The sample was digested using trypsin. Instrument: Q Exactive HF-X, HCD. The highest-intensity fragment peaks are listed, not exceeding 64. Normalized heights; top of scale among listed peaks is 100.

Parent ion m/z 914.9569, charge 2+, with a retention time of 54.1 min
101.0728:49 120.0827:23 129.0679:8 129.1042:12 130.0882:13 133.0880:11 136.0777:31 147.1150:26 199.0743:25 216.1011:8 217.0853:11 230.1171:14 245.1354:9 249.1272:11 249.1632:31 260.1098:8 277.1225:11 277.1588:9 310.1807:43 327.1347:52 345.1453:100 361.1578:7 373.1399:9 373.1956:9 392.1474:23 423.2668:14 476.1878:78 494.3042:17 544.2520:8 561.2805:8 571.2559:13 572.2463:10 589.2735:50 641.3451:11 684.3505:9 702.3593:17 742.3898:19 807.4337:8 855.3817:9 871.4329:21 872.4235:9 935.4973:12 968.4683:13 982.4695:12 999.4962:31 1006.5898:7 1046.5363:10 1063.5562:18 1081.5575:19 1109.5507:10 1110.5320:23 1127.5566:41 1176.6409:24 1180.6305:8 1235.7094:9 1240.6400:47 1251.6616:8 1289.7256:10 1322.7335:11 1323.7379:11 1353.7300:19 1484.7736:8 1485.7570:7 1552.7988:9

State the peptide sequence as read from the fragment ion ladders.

Precursor m/z = 914.9569, charge = 2+, neutral mass = 1827.899 Da.

With water plus a proton (19.018) as the starting point, the y ladder from the C-terminus reads:
y1 147.1150: +128.0972 = K
y2 310.1807: +163.0657 = Y
y3 423.2668: +113.0861 = L/I
y4 494.3042: +71.0374 = A
y5 641.3451: +147.0409 = M(+15.99)
y6 742.3898: +101.0447 = T
y7 871.4329: +129.0431 = E
y8 999.4962: +128.0633 = Q
y9 1127.5566: +128.0604 = Q
y10 1240.6400: +113.0834 = L/I
y11 1353.7300: +113.0900 = L/I
y12 1484.7736: +131.0436 = M
Step from the last y ion to MH+: 344.13 = an unassigned stretch

b ions in order from the N-terminus, measured from a proton (1.007):
b2 217.0853: +216.0780 = maybe D + T, or E + S; order not shown
b3 345.1453: +128.0600 = Q
b4 476.1878: +131.0425 = M
b5 589.2735: +113.0857 = L/I
b6 702.3593: +113.0858 = L/I

That gives (216.0780 Da)QMLLQQETM[Oxidation]ALYK; these steps do not settle the rest. Read L as L or I.

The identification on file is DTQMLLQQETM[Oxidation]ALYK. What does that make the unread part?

216.0780 Da is DT, whose residues add up to 216.075.
Calculated mass 1827.875 Da; observed 1827.899 Da.

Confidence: 99%
Fragment assignments: Q immonium = 101.0728, y1-H2O = 129.1042, y1-NH3 = 130.0882, Y immonium = 136.0777, y1 = 147.1150, b2-H2O = 199.0743, b2 = 217.0853, internal TQ = 230.1171, internal ML = 245.1354, internal LY-CO = 249.1632, internal QM = 260.1098, internal LY = 277.1588, y2 = 310.1807, b3-H2O = 327.1347, b3 = 345.1453, internal TQM = 361.1578, internal QML = 373.1956, y3 = 423.2668, b4 = 476.1878, y4 = 494.3042, a5 = 561.2805, b5-NH3 = 572.2463, b5 = 589.2735, y5 = 641.3451, b6-H2O = 684.3505, b6 = 702.3593, y6 = 742.3898, y7-CH4SO = 807.4337, y7 = 871.4329, y8-CH4SO = 935.4973, y8-NH3 = 982.4695, y8 = 999.4962, y9-CH4SO = 1063.5562, y9-H2O = 1109.5507, y9-NH3 = 1110.5320, y9 = 1127.5566, y10-CH4SO = 1176.6409, y10 = 1240.6400, y11-CH4SO = 1289.7256, y11 = 1353.7300, y12 = 1484.7736